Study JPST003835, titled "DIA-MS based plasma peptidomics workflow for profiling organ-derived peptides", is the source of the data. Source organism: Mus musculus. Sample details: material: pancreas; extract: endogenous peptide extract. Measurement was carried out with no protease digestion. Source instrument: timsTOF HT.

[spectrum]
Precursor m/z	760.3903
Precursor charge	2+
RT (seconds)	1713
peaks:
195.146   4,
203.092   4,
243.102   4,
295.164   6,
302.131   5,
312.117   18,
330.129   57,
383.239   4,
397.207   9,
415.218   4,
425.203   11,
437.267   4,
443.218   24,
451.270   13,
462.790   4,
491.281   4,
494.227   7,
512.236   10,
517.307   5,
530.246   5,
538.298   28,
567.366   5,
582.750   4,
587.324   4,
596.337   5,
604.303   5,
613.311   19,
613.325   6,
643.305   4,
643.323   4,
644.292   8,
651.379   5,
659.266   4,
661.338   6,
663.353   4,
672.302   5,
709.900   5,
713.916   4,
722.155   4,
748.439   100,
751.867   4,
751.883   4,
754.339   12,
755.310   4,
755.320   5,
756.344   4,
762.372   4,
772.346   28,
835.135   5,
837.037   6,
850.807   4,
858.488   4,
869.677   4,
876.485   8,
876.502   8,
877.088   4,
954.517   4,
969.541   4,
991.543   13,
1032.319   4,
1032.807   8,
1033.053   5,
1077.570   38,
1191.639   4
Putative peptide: EAEISNQPLSRLY
Probability correct: 0.99
Could also be: none
Monoisotopic mass: 1518.7678 Da | Matched intensity: 69% | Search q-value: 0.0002 | Source protein: CUB and zona pellucida-like domain-containing protein 1 (Cuzd1, P70412) | Position in protein: 558-570 | Species: Mus musculus | Residues the ladder does not order: E1-E3, L12-Y13
Peaks accounted for: 295.164: y_2, 302.131: a_3, 312.117: b_3-H2O, 330.129: b_3, 415.218: a_4, 425.203: b_4-H2O, 443.218: b_4, 451.270: y_3, 512.236: b_5-H2O, 530.246: b_5, 538.298: y_4, 587.324: y_10-NH3++, 604.303: b_11-H2O++, 613.311: b_11++, 644.292: b_6, 651.379: y_5, 661.338: b_12-NH3++, 748.439: y_6, 751.883: precursor-NH3++, 754.339: b_7-H2O, 755.320: b_7-NH3, 772.346: b_7, 858.488: y_7-H2O, 876.502: y_7, 1077.570: y_9